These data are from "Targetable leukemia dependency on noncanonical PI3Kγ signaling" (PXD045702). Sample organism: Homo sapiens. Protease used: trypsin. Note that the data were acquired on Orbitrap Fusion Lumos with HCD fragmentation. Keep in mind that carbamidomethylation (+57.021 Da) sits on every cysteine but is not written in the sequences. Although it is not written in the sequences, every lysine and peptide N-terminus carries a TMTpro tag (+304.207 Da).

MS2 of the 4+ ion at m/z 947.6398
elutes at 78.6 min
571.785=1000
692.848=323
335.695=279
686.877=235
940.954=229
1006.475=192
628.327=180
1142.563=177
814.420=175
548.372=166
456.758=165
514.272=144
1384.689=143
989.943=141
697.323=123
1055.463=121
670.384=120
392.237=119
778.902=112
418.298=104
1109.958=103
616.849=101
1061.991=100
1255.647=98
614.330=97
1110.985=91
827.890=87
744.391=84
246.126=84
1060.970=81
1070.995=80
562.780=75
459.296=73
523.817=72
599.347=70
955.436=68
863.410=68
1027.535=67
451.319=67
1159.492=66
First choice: IHDLEDDLEMS[+79.9663]S[+79.9663]DAS[+79.9663]DAS[+79.9663]GEEGGRVPK, probability 0.95
Molecular formula: C131[13C]14H237N35[15N]4O68P4S
Explained intensity: 67%
Bonds covered: 13 of 26
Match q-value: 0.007
Protein's organism: Homo sapiens
Residues whose order the peaks leave open: H2-D3, M10-S18, G19-E20, G22-V25
Fragment ions: b7++ 571.785, b9++ 692.848, b3++ 335.695, y11-H3PO4++ 686.877, b8++ 628.327, b7+ 1142.563, y2+ 548.372, b5++ 456.758, b6++ 514.272, b9+ 1384.689, b3+ 670.384, b4++ 392.237, b1+ 418.298, y9++ 616.849, b8+ 1255.647, y13-H3PO4++ 827.890, y12-H3PO4++ 744.391, b7-H2O++ 562.780, y6++ 459.296, y7++ 523.817, y14-H3PO4++ 863.410, b6+ 1027.535, y1+ 451.319